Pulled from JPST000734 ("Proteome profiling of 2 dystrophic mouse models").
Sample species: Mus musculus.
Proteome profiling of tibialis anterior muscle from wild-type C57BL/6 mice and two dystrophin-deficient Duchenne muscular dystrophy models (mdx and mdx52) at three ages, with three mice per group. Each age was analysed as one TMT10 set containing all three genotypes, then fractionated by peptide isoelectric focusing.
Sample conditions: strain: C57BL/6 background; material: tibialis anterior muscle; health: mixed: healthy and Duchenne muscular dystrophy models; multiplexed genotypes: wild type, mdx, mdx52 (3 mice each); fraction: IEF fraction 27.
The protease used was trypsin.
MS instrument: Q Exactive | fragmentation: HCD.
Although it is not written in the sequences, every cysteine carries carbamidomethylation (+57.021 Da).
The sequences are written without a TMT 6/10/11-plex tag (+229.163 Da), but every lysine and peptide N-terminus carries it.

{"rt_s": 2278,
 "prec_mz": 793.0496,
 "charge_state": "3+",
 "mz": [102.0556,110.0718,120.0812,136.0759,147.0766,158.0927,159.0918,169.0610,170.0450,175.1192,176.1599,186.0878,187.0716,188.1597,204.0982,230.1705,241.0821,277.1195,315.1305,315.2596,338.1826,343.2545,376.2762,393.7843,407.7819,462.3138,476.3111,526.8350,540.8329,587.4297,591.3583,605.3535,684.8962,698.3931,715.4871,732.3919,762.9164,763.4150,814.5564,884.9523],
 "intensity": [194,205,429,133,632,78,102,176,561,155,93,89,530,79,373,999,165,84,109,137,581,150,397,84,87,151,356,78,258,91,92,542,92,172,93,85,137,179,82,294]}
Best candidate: KQVHEEWEEDFEEGQ (prob. 0.99)
Intensity explained: 65% | Backbone bonds with an ion: 11 of 14 | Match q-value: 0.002 | Species: Mus musculus | Cleavage: one end was not made by the enzyme | Residues the ladder does not order: E9-D10, F11-E13
Marked peaks:
147.08 → y_1
204.10 → y_2
587.43 → b_1
715.49 → b_2
814.56 → b_3
407.78 → b_3²⁺
476.31 → b_4²⁺
540.83 → b_5²⁺
605.35 → b_6²⁺
698.39 → b_7²⁺
762.92 → b_8²⁺
884.95 → b_10²⁺
186.09 → y_2-H2O
187.07 → y_2-NH3
315.13 → y_3-H2O
277.12 → internal-FE
102.06 → E immonium
110.07 → H immonium
120.08 → F immonium
159.09 → W immonium
230.17 → intact tag
763.42 → b_8²⁺ isotope